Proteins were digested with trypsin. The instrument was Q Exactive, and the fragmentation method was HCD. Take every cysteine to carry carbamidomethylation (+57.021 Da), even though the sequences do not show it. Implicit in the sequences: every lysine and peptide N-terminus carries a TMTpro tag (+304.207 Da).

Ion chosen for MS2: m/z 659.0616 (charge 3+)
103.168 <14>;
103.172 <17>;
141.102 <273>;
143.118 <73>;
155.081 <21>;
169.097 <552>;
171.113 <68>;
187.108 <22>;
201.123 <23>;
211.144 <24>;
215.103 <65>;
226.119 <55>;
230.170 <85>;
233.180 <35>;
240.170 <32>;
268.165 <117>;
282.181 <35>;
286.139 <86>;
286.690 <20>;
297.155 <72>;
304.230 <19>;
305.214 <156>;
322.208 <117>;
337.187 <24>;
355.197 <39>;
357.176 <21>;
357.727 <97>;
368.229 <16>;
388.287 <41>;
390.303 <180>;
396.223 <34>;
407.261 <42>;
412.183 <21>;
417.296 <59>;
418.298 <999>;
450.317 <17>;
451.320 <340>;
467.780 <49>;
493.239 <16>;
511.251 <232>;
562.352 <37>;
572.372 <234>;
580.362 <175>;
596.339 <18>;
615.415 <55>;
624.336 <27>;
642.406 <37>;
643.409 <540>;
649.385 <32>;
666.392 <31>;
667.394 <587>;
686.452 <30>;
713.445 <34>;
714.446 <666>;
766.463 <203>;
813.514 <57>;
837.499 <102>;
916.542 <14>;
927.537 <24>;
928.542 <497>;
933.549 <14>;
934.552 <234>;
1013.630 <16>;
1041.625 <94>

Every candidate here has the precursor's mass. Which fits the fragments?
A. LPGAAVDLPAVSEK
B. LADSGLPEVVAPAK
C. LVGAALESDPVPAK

A, namely LPGAAVDLPAVSEK.

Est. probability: 0.99
Assigned peaks: 418.30 is b1+; 714.45 is b5+; 667.39 is y3+; 169.10 is int(PA); 643.41 is b4+; 928.54 is b7+; 451.32 is y1+; 141.10 is int(PA-CO); 934.55 is y6+; 572.37 is b3+; 511.25 is int(PGAAVD); 766.46 is y4+; 390.30 is a1+; 580.36 is y2+; 305.21 is cleaved tag; 268.17 is int(PAV); 837.50 is y5+; 1041.63 is b8+; 286.14 is int(AVD); 143.12 is int(AV-CO); 297.16 is int(PGAA); 171.11 is int(AV); 215.10 is int(VD); 813.51 is b6+; 226.12 is int(PGA); 615.42 is a4+; 467.78 is y6++; 355.20 is int(PAVS); 562.35 is y2-H2O+; 282.18 is int(LPA); 396.22 is int(PGAAV); 649.39 is y3-H2O+; 686.45 is a5+; 211.14 is int(LP); 187.11 is int(VS); 357.18 is int(AAVD); 155.08 is int(PG); 1013.63 is a8+; 916.54 is y6-H2O+